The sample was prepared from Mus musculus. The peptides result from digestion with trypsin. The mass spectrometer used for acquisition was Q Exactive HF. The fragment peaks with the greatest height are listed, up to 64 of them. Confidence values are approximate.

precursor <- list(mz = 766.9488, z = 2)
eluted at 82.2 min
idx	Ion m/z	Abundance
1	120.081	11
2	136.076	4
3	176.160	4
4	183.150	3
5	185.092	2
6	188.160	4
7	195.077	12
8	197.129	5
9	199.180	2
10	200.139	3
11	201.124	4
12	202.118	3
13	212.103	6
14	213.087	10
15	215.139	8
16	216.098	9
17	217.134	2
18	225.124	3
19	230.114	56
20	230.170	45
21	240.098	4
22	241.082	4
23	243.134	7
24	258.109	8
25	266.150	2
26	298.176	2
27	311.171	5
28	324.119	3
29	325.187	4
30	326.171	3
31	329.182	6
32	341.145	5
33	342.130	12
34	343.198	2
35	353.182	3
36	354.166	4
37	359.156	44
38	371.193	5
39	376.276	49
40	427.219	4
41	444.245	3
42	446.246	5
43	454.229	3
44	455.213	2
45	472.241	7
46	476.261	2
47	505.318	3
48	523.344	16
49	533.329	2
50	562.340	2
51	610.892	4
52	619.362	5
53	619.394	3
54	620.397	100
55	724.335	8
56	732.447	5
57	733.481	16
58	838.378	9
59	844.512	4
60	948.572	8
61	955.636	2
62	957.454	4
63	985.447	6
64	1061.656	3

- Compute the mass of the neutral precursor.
  That works out to 1531.883 Da: (m/z − 1.00728) × 2.

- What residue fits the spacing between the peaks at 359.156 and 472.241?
  The gap comes to 113.085. The residue that fits is leucine or isoleucine (L/I), residue mass 113.084.

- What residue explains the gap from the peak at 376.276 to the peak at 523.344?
  The interval measures 147.068 and matches phenylalanine (F), residue mass 147.068.

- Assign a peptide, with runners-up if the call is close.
  TQEILSQLPFK[TMT6plex], very high

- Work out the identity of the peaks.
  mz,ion
120.08,imm(F)
201.12,internal LS
202.12,a2
212.10,b2-H2O
213.09,b2-NH3
215.14,internal EI-CO
216.10,internal SQ
225.12,internal EI-H2O
230.11,b2
230.17,intact tag
240.10,internal QE-H2O
243.13,internal EI
258.11,internal QE
311.17,internal LSQ-H2O
329.18,internal LSQ
341.15,b3-H2O
342.13,b3-NH3
353.18,internal QEI-H2O
359.16,b3
371.19,internal QEI
376.28,y1
444.25,a4
454.23,b4-H2O
455.21,b4-NH3
472.24,b4
523.34,y2
620.40,y3
733.48,y4
844.51,y5-NH3
948.57,y6
1061.66,y7

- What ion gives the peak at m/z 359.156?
  The peak at m/z 359.156 comes from b3, that is, the first 3 residues (TQE), charge 1+.

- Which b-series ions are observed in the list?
  b2, b3 and b4.

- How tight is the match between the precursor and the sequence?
  The calculated m/z comes out at 766.9479, for an error of +1.1 ppm.

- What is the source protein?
  Glutaredoxin-1 (Glrx, Q9QUH0), residues 29 to 39; it is shared, with other genes numbering 1.